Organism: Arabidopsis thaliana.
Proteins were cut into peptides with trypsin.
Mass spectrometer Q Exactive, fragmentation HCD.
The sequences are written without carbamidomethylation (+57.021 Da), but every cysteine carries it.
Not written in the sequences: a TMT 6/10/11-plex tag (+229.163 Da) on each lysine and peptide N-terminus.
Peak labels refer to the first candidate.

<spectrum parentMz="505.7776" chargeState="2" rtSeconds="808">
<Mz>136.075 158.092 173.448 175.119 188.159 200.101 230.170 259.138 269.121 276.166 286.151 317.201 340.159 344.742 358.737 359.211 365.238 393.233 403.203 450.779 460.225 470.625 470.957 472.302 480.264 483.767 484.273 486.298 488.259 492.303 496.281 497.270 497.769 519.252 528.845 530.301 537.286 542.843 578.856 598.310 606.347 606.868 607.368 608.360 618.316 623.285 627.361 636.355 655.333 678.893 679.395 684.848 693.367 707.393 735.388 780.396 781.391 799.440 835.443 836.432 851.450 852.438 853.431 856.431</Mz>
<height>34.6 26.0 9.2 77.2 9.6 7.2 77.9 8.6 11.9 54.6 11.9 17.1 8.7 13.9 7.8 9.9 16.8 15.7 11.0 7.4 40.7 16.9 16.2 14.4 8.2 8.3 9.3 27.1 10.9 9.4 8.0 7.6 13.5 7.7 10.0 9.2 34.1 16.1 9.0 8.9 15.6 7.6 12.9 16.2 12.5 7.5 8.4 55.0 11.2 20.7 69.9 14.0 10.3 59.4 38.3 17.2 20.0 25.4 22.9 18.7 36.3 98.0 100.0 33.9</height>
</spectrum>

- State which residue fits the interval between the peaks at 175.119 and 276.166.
  The interval measures 101.047 and matches threonine (T), residue mass 101.048.

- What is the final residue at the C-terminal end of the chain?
  R (arginine).

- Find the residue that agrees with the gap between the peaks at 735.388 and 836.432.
  A gap of 101.044 fits threonine (T), residue mass 101.048.

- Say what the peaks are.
  175.119 y1 +R; 276.166 y2 +T; 519.252 y5 +GGE; 618.316 y6 +V; 393.233 b1 +Y; 492.303 b2 +V; 606.347 b4 +GG; 735.388 b5 +E; 836.432 b6 +T; 158.092 y1-NH3; 259.138 y2-NH3; 365.238 a1; 497.270 precursor-NH3²⁺; 136.075 Imm-Y; 230.170 whole tag

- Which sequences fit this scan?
  YVGGETR
Match probability: 98%
Further peaks fit a co-eluting peptide: SYGVAQR, charge 2, m/z 505.28; its peaks: 480.264 b2; 530.301 y5; 537.286 b3; 636.355 b4; 693.367 y6; 707.393 b5